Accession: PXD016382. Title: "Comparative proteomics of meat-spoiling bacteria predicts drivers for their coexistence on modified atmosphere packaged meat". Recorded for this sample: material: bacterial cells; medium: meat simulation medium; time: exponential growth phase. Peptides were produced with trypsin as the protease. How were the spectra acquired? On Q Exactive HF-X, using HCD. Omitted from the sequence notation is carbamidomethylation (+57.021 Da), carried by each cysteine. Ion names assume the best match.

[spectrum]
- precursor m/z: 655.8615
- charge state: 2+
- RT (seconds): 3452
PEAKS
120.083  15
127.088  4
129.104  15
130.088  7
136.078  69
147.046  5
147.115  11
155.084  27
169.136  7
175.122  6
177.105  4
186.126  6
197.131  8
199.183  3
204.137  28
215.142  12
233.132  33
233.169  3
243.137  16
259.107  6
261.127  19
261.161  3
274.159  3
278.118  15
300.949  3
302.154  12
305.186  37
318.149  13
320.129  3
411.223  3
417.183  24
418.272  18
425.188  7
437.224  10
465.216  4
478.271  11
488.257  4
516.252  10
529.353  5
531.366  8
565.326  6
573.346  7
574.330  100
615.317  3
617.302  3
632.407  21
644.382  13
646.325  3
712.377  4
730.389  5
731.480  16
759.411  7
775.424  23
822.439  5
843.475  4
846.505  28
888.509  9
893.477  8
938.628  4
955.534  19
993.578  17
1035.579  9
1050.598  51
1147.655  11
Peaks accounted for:
ion	m/z
y1 +K	147.115
y2 +G	204.137
y3 +T	305.186
y4 +L	418.272
y6 +TL	632.407
y7 +V	731.480
y8 +D	846.505
y9 +F	993.578
y10 +G	1050.598
y11 +P	1147.655
y11²⁺	574.330
b2 +YP	261.127
b3 +G	318.149
b4 +F	465.216
y1-H2O	129.104
y1-NH3	130.088
y2-H2O	186.126
y11-H2O²⁺	565.326
a2	233.132
a4	437.224
int(PG-CO)	127.088
int(PG)	155.084
int(TL-H2O)	197.131
int(TL)	215.142
int(PGF)	302.154
int(GFD)	320.129
int(PGFD)	417.183
int(PGFDV)	516.252
int(PGFDVT)	617.302
F immonium	120.083
Y immonium	136.078
Ranking:
1) YPGFDVTLLTGK (0.99)
Elemental formula: C62H95N13O18
Calculated mass: 1309.6918 Da
Error: +12.7 ppm
Matched intensity: 73%
Bond coverage: 10 of 11
Probable second peptide in the scan: YNFIMAGLVER, 2+, precursor 656.85. Ions: y1 175.122, b2 278.118, b3 425.188, y5 573.346, y6 644.382, y7 775.424, y8 888.509, y9 1035.579